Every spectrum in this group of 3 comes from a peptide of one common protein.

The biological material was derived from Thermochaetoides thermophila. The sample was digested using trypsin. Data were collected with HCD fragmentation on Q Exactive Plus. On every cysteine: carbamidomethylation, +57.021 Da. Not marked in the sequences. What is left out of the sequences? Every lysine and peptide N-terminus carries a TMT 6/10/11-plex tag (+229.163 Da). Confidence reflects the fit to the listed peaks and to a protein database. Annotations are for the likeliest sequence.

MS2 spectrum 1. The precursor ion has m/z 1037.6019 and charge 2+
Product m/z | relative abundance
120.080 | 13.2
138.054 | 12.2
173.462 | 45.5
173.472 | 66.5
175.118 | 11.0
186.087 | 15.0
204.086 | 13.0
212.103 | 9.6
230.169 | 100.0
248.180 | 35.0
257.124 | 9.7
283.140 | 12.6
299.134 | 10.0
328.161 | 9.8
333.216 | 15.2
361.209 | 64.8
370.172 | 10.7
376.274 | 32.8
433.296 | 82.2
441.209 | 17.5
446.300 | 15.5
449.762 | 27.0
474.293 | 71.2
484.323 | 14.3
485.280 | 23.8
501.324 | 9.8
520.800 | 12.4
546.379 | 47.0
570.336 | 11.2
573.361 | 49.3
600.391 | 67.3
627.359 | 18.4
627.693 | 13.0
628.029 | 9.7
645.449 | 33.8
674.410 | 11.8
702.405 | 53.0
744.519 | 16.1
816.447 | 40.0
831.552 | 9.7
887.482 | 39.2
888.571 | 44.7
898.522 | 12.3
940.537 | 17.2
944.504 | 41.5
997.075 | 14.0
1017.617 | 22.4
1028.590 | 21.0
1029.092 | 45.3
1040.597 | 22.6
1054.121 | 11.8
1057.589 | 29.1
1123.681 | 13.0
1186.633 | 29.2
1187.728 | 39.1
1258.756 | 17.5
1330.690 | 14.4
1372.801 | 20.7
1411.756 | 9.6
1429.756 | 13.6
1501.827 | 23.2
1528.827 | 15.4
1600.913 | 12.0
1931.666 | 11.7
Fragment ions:
ion	m/z
y1 +K	376.274
y2 +G	433.296
y3 +I	546.379
y4 +V	645.449
y5 +V	744.519
y6 +S	831.552
y7 +G	888.571
y8 +E	1017.617
y10 +GL	1187.728
y11 +A	1258.756
y12 +N	1372.801
y13 +E	1501.827
y14 +V	1600.913
b1 +M	361.209
b2 +I	474.293
b3 +V	573.361
b4 +E	702.405
b5 +N	816.447
b6 +A	887.482
b7 +G	944.504
b8 +L	1057.589
b9 +E	1186.633
b11 +GS	1330.690
b12 +V	1429.756
b13 +V	1528.827
b12-H2O	1411.756
a1	333.216
a2	446.300
a4	674.410
parent-H2O++	1028.590
parent-NH3++	1029.092
internal NA	186.087
whole tag	230.169
Assignment: MIVENAGLEGSVVIGK
Match confidence: 0.99
Next best: none

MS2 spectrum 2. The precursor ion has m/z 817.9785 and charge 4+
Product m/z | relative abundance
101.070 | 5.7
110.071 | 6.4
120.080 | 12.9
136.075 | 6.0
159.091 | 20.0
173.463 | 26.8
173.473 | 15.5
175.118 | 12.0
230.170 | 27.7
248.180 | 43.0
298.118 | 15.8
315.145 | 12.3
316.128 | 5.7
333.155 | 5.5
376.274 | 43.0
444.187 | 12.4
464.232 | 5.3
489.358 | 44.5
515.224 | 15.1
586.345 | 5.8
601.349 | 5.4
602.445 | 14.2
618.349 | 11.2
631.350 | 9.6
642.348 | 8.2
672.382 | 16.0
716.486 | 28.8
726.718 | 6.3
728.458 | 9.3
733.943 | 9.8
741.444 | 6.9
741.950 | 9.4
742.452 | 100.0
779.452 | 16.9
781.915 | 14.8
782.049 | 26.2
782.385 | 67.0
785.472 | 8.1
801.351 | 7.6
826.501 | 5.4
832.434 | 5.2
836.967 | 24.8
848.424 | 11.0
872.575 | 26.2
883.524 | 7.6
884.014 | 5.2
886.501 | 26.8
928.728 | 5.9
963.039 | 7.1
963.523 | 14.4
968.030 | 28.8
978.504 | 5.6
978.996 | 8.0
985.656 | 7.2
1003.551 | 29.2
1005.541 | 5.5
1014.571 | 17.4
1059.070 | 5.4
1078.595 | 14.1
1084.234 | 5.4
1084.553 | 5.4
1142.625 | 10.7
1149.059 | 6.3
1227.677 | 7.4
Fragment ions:
ion	m/z
y1 +K	376.274
y2 +I	489.358
y3 +I	602.445
y4 +N	716.486
y6 +GV	872.575
y7 +L	985.656
b4	601.349
b5 +A	672.382
b6 +L	785.472
b10++	742.452
b12++ +PA	826.501
b13++ +N	883.524
b15++ +FD	1014.571
b16++ +Q	1078.595
b17++ +Q	1142.625
b19++ +LG	1227.677
b10-NH3++	733.943
internal ANF	333.155
imm(Q)	101.070
imm(F)	120.080
whole tag	230.170
Assignment: ASVNALNNLKPANFDQQLGVNIIK
Match confidence: 0.99
Next best: none

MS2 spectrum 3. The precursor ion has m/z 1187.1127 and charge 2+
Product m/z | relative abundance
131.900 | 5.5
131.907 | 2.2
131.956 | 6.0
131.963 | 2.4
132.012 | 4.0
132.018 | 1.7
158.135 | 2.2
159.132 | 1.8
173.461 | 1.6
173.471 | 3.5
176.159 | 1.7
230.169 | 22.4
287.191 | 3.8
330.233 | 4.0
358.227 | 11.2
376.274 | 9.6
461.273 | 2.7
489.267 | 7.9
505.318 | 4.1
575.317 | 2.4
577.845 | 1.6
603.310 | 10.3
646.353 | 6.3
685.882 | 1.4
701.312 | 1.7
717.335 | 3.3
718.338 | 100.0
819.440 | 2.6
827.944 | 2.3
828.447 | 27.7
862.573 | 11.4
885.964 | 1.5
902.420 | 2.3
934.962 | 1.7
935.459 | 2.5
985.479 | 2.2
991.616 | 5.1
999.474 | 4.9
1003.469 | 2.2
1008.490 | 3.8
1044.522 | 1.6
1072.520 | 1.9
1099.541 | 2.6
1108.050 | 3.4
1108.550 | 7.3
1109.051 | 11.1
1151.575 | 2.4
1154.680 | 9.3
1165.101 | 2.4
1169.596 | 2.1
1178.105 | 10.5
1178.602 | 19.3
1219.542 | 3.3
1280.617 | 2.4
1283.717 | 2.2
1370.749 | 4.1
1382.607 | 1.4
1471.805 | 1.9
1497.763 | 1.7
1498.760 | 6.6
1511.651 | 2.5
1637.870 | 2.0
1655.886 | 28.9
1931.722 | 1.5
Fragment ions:
ion	m/z
y1 +K	376.274
y2 +E	505.318
y3 +K	862.573
y4 +E	991.616
y5 +Y	1154.680
y6 +E	1283.717
y7 +S	1370.749
y7++	685.882
y8 +T	1471.805
y10 +PS	1655.886
y10++	828.447
y11++ +D	885.964
b1 +G	287.191
b2 +A	358.227
b3 +M	489.267
b4 +N	603.310
b5 +D	718.338
b7 +PS	902.420
b8 +T	1003.469
b10 +SE	1219.542
b11 +Y	1382.607
b12 +E	1511.651
b13++ +K	934.962
b14++ +E	999.474
y10-H2O	1637.870
y10-H2O++	819.440
b5-NH3	701.312
a2	330.233
a3	461.273
a4	575.317
parent-H2O++	1178.105
parent-NH3++	1178.602
whole tag	230.169
b13++ isotope	935.459
Assignment: GAMNDPSTSEYEKEK
Match confidence: 0.99
Next best: none

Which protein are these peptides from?
Mitochondrial heat shock protein 60-like protein (CTHT_0006080, G0RYB3, Chaetomium thermophilum).

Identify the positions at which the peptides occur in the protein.
GAMNDPSTSEYEKEK (377-391), ASVNALNNLKPANFDQQLGVNIIK (449-472), MIVENAGLEGSVVIGK (481-496).

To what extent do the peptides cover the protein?
10% coverage, from 55 of 575 residues.